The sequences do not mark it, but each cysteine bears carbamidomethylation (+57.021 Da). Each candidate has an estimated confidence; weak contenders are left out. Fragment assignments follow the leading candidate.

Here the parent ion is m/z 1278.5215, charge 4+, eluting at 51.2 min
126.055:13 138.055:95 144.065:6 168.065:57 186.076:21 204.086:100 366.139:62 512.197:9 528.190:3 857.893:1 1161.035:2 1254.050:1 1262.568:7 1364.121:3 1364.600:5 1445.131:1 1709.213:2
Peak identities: nothing assigned
Peptide candidates: no confident match
Precursor neutral mass: 5110.057 Da

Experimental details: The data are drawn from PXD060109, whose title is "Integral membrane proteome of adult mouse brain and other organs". Source species: Mus musculus. Sample details: genotype: wild type; material: bladder; extract: integral membrane fraction (carbonate-extracted); time: adult. The peptides come from proteins digested with trypsin.